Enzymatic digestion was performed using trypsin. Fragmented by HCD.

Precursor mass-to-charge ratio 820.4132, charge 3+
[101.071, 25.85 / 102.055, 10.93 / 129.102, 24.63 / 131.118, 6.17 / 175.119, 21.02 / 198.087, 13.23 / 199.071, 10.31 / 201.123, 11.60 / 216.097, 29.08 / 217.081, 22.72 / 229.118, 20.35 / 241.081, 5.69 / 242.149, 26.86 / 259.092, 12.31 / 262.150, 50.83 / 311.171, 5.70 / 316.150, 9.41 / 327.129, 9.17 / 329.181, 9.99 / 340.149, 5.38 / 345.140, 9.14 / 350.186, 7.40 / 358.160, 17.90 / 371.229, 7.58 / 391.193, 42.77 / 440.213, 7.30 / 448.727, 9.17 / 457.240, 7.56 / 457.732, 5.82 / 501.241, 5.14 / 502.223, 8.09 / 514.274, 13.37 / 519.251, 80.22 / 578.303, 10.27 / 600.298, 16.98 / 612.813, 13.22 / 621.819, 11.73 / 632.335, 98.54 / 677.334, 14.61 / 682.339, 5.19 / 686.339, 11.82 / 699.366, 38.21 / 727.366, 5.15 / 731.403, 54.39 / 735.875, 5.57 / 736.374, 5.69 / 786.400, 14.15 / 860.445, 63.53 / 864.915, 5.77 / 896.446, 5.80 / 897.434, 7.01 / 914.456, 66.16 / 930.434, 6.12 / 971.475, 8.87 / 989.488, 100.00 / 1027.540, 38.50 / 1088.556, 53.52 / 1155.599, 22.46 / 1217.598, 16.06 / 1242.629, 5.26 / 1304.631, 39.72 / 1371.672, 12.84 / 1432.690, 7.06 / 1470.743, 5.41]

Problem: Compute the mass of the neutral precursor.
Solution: Multiplying (m/z − 1.00728) by 3 gives a neutral mass of 2458.218 Da.

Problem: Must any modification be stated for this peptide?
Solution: The answer is no.

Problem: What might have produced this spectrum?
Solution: KLENDVSQLQSEVEEVIQESR
Certainty: 99%

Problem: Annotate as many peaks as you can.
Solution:
y1	175.119
y2	262.150
y3	391.193
y4	519.251
y5	632.335
y6	731.403
y7	860.445
y8	989.488
y9	1088.556
y10	1217.598
y11	1304.631
y12	1432.690
b3	371.229
b5	600.298
b6	699.366
b6++	350.186
b7	786.400
b8	914.456
b8++	457.732
b9	1027.540
b9++	514.274
b10	1155.599
b10++	578.303
b11	1242.629
b11++	621.819
b12	1371.672
b12++	686.339
b13	1470.743
b13++	735.875
b15++	864.915
y4-H2O	501.241
y4-NH3	502.223
y8-H2O	971.475
b6-NH3	682.339
b8-H2O	896.446
b8-NH3	897.434
b8-H2O++	448.727
b11-H2O++	612.813
b12-H2O++	677.334
b13-NH3++	727.366
internal-SQ-H2O	198.087
internal-SE-H2O	199.071
internal-EV-CO	201.123
internal-SQ	216.097
internal-SE	217.081
internal-EV	229.118
internal-EE-H2O	241.081
internal-QL	242.149
internal-EE	259.092
internal-SQL-H2O	311.171
internal-SEV	316.150
internal-QSE-H2O	327.129
internal-SQL	329.181
internal-EVE-H2O	340.149
internal-QSE	345.140
internal-EVE	358.160
internal-SQLQ	457.240
imm(Q)	101.071
imm(E)	102.055
b13++ isotope	736.374

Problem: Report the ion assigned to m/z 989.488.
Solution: Peak at m/z 989.488, assigned y8: the last 8 residues (EEVIQESR), charge 1+.

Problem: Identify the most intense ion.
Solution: m/z: 989.488 | Ion: y8 | Description: the last 8 residues (EEVIQESR), charge 1+

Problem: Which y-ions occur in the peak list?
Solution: y1, y2, y3, y4, y5, y6, y7, y8, y9, y10, y11 and y12.

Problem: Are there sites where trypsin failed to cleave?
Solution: 1 in total, after K1.